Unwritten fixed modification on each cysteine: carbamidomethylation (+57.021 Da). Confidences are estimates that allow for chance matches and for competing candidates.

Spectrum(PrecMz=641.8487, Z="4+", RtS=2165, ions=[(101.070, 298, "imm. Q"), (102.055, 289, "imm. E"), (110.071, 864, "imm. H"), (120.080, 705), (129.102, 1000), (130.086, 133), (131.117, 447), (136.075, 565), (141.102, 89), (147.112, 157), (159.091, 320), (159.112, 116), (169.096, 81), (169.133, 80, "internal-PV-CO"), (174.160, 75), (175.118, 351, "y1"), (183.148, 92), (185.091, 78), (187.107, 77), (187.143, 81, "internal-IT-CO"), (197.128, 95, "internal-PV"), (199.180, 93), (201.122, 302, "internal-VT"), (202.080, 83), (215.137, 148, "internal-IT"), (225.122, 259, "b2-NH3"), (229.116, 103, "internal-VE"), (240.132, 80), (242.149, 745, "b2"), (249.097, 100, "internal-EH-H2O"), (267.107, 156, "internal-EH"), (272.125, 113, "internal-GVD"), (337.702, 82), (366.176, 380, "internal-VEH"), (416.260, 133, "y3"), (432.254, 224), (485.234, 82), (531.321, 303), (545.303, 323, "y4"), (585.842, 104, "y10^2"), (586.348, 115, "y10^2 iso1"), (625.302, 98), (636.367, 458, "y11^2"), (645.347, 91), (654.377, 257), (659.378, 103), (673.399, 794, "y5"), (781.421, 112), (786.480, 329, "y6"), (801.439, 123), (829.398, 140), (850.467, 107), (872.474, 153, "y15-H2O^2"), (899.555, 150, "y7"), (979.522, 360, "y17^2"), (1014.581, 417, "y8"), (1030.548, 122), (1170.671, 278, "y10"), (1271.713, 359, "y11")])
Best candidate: IQVEHPVTEM[Oxidation]ITGVDLIKEQLR (0.99)
Modified residues: oxidation on M10
Elemental formula: C112H190N30O36S
Calculated monoisotopic mass: 2563.3680 Da
Precursor mass error: -0.9 ppm
Matched intensity: 58%
Source protein: Biotin carboxylase (VC_0295, Q9KV62)
Precursor neutral mass: 2563.366 Da
Order not shown by the fragments: I1-Q2, V3-H5, P6-I11, G13-V14, Q20-L21

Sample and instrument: The analysed material came from Vibrio cholerae O1 biovar El Tor str. N16961. Sample details: material: cell lysate immunoprecipitate; genotype: wild type with empty vector control; treatment: anti-FLAG pull-down; medium: LB; time: mid-log phase. Digest: trypsin. MS instrument: Q Exactive Plus | fragmentation: HCD.